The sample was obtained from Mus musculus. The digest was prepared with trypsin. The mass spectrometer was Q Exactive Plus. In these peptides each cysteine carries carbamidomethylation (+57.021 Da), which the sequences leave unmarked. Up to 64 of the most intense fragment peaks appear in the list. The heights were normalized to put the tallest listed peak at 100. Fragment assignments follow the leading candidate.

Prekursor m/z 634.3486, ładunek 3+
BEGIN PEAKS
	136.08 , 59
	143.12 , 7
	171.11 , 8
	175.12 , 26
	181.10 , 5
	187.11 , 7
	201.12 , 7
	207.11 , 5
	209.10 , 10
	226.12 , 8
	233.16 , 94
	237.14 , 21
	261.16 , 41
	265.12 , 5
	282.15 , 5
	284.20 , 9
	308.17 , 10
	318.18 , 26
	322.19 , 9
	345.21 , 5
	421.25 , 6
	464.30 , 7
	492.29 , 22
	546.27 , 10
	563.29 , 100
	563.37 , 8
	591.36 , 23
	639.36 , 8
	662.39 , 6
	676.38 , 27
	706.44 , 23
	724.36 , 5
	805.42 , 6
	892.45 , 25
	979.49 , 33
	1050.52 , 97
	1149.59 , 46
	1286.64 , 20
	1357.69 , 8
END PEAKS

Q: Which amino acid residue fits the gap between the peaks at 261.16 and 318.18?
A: The residue matching the gap of 57.02 is glycine (G), residue mass 57.02.

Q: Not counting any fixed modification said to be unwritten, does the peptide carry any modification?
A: No modifications to list.

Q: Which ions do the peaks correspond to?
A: 563.29 [y4] | 1050.52 [y9] | 233.16 [a2] | 136.08 [immonium Y] | 1149.59 [y10] | 261.16 [b2] | 979.49 [y8] | 676.38 [y5] | 175.12 [y1] | 318.18 [b3] | 892.45 [y7] | 237.14 [int. HV] | 1286.64 [y11] | 546.27 [y4-NH3] | 209.10 [int. AH] | 308.17 [int. AHV] | 284.20 [int. GIL] | 322.19 [int. LAH] | 1357.69 [y12] | 226.12 [int. PQ] | 171.11 [int. GI] | 143.12 [int. GI-CO] | 421.25 [int. LAHV] | 805.42 [y6] | 282.15 [y4(2+)]

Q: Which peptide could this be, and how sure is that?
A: LFGILAHVASSELPQYR, probability 0.99

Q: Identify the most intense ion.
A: At m/z 563.29 the ion is y4, which denotes the last 4 residues (PQYR), charge 1+.

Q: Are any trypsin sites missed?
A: No, none.

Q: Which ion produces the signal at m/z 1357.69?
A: The peak at m/z 1357.69 comes from y12, that is, the last 12 residues (AHVASSELPQYR), charge 1+.

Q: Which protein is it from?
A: Leucine-rich repeat-containing protein 49 (Lrrc49, Q91YK0), residues 543 to 559.